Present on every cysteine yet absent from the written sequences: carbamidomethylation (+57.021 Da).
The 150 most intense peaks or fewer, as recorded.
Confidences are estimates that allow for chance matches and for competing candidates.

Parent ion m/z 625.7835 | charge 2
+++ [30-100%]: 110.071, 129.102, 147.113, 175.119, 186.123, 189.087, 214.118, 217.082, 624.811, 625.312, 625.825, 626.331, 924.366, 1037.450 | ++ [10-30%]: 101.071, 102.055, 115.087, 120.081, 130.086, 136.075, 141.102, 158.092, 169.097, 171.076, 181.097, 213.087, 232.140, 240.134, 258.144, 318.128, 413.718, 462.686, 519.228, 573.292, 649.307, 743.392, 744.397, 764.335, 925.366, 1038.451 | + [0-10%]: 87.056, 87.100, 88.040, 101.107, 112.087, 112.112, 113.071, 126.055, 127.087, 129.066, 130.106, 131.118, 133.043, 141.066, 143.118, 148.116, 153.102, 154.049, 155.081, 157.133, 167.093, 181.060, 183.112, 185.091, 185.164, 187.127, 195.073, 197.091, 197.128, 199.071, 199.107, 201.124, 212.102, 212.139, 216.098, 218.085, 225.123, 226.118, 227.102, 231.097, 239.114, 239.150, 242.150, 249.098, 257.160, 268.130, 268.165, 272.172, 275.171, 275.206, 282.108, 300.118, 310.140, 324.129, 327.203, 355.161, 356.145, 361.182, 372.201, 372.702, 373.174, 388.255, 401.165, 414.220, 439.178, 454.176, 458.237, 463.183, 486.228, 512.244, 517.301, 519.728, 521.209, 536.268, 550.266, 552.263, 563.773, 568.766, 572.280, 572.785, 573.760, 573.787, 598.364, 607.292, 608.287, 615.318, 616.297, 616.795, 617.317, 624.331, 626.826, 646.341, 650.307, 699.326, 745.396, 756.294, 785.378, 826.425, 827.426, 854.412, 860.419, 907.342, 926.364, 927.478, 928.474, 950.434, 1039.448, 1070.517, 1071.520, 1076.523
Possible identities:
1) NVICDKCEGR 99%
Modified residues: only the fixed ones | Formula: C48H83N17O18S2 | Precursor mass error: -1.5 ppm | Bonds covered: 9 of 9 | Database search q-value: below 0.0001 | Neutral mass: 1249.552 Da | Stretches of unproven order: none
Peak annotations: 87.056 (a1); 88.040 (D immonium); 101.107 (K immonium); 102.055 (E immonium); 112.087 (R-NH3 immonium); 133.043 (C(cam) immonium); 158.092 (y1-NH3); 175.119 (y1); 186.123 (a2); 187.127 (a2 M+1); 197.091 (b2-NH3); 214.118 (b2); 232.140 (y2); 327.203 (b3); 361.182 (y3); 454.176 (y7-NH3²⁺); 462.686 (y7²⁺); 519.228 (y8²⁺); 519.728 (y8²⁺ M+1); 521.209 (y4); 568.766 (y9²⁺); 649.307 (y5); 650.307 (y5 M+1); 764.335 (y6); 907.342 (y7-NH3); 924.366 (y7); 925.366 (y7 M+1); 926.364 (y7 M+2); 1037.450 (y8); 1038.451 (y8 M+1); 1039.448 (y8 M+2)

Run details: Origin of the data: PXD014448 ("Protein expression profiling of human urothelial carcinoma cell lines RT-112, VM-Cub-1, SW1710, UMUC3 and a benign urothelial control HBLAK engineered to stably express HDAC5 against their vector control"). The biological material was derived from Homo sapiens. Sample details: strain: SW1710; material: cultured cells; genotype: HDAC5 overexpression (lentiviral); health: urothelial carcinoma; medium: DMEM GlutaMAX with 10% fetal calf serum. Cleavage enzyme: trypsin. The instrument in this experiment was Q Exactive; ions were fragmented by HCD.